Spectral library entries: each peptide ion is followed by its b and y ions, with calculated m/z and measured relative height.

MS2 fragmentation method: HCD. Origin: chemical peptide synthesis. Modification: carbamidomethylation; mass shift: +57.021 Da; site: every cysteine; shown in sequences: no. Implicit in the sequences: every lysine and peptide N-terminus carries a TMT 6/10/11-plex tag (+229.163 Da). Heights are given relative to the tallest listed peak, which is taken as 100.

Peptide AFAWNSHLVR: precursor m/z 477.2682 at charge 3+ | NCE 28
175.119 30 y(1)
262.669 26 y(4)++
274.187 17 y(2)
301.207 6 b(1)
306.185 20 y(5)++
363.206 14 y(6)++
387.271 49 y(3)
448.276 27 b(2)
456.246 5 y(7)++
519.313 100 b(3)
522.267 10 b(7)++
524.330 43 y(4)
578.809 6 b(8)++
611.362 44 y(5)
628.343 40 b(9)++
705.392 29 b(4)
725.405 31 y(6)
819.435 14 b(5)
906.467 11 b(6)

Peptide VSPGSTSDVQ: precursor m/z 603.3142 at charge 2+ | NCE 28
147.076 86 y(1)
246.145 22 y(2)
329.239 7 b(1)
361.172 2 y(3)
416.271 27 b(2)
448.204 1 y(4)
549.251 1 y(5)
570.345 10 b(4)
657.377 19 b(5)
758.425 12 b(6)
790.358 2 y(8)
845.457 9 b(7)
960.484 100 b(8)
1059.552 62 b(9)

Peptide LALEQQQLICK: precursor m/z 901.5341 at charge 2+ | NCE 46
343.254 94 b(1)
376.276 20 y(1)
414.291 100 b(2)
527.375 40 b(3)
536.306 28 y(2)
649.390 9 y(3)
656.418 35 b(4)
762.474 4 y(4)
784.477 14 b(5)
890.533 1 y(5)
912.535 8 b(6)
1040.594 4 b(7)

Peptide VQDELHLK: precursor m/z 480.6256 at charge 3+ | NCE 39
313.713 63 y(3)++
329.239 17 b(1)
370.255 5 y(4)++
376.276 92 y(1)
434.776 2 y(5)++
457.297 12 b(2)
476.258 7 b(6)++
489.360 100 y(2)
556.319 1 y(7)++
572.324 48 b(3)
626.419 18 y(3)
701.367 55 b(4)
739.503 2 y(4)
814.451 28 b(5)

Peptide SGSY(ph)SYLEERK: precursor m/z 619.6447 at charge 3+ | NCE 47
266.692 35 y(2)++
317.202 37 b(1)
331.213 51 y(3)++
374.224 28 b(2)
376.276 100 y(1)
395.735 11 y(4)++
452.277 11 y(5)++
461.256 60 b(3)
532.377 7 y(2)
533.808 5 y(6)++
577.324 8 y(7)++
661.419 8 y(3)
704.285 22 b(4)
742.355 3 y(9)++
770.866 4 y(10)++
790.462 7 y(4)
791.317 34 b(5)
903.546 4 y(5)
954.381 17 b(6)
1067.465 5 b(7)
1153.641 5 y(7)
1196.507 3 b(8)

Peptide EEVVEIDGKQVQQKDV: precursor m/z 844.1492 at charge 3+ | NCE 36
359.213 50 b(1)
488.255 83 b(2)
587.324 61 b(3)
590.371 22 y(3)
686.392 44 b(4)
715.940 11 y(8)++
718.430 22 y(4)
729.416 17 b(9)++
744.451 100 y(9)++
793.445 28 b(10)++
801.964 6 y(10)++
815.435 50 b(5)
842.980 11 b(11)++
846.488 22 y(5)
858.506 11 y(11)++
907.009 6 b(12)++
923.028 6 y(12)++
928.519 17 b(6)
945.557 17 y(6)
972.562 6 y(13)++
1043.546 56 b(7)
1073.615 11 y(7)

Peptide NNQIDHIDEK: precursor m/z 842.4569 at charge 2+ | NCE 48
344.213 91 b(1)
376.276 53 y(1)
458.256 92 b(2)
505.318 67 y(2)
586.315 100 b(3)
620.345 46 y(3)
699.399 26 b(4)
733.429 18 y(4)
814.426 97 b(5)
870.488 20 y(5)
951.485 12 b(6)

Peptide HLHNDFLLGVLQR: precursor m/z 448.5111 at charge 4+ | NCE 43
175.119 15 y(1)
282.819 1 b(5)+++
303.178 10 y(2)
309.190 15 b(3)++
366.211 19 b(4)++
367.229 22 b(1)
416.262 23 y(3)
423.725 100 b(5)++
480.313 25 b(2)
497.259 9 b(6)++
515.330 4 y(4)
553.801 1 b(7)++
572.352 22 y(5)
617.372 6 b(3)
685.436 4 y(6)
846.442 3 b(5)